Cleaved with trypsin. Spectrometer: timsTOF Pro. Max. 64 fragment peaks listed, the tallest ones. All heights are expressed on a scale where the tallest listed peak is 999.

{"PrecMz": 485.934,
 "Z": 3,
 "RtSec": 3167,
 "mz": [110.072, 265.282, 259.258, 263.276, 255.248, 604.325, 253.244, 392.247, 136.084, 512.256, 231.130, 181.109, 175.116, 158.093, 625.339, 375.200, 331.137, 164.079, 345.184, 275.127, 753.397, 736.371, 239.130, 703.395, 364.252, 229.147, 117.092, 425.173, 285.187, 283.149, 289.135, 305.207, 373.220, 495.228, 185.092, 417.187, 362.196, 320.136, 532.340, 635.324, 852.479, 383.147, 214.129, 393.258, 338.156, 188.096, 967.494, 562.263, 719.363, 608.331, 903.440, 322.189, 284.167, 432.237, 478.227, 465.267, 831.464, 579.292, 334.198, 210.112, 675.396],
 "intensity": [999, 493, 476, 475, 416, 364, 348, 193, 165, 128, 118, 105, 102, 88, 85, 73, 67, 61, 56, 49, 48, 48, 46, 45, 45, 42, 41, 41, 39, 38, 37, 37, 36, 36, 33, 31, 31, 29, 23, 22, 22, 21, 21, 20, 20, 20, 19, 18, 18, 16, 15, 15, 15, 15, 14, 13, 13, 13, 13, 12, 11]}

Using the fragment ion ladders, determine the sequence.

The neutral mass is 1454.780 Da for the 3+ precursor at m/z 485.934.

Beginning at water plus a proton (19.018), read the y ions from the C-terminus:
y1 175.116: +156.098 = R
y3 375.200: +200.084 = a gap consistent with A + E
y4 512.256: +137.056 = H
y5 625.339: +113.083 = L/I
y6 753.397: +128.058 = Q
y7 852.479: +99.082 = V
y8 967.494: +115.015 = D
Step from the last y ion to MH+: 488.29 = a gap consistent with P + S, after taking off the terminal +304.21

b ladder (N-terminus first), start = proton (1.007):
b1 392.247: +391.240 = S with the terminal +304.21
b3 604.325: +212.078 = a gap consistent with D + P
b4 703.395: +99.070 = V
b5 831.464: +128.069 = Q

Across the two ladders, b 392.247 to the complement of y 967.494: 97.05 = P

So far the sequence reads [+304.2071]-SPDVQLH[200.084 Da]R, with masses in place of the unread parts. L = Leu or Ile.

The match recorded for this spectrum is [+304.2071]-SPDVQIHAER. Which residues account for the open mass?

Gap 200.084 -> AE (200.080)
Its calculated mass is 1454.780 Da, and the precursor gives 1454.780.

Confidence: near certain, 99%
Fragment annotation:
110.072: Imm-H
604.325: b3
392.247: b1
512.256: y4
175.116: y1
158.093: y1-NH3
625.339: y5
375.200: y3
753.397: y6
736.371: y6-NH3
703.395: b4
364.252: a1
495.228: y4-NH3
852.479: y7
967.494: y8
322.189: IHA internal
831.464: b5
675.396: a4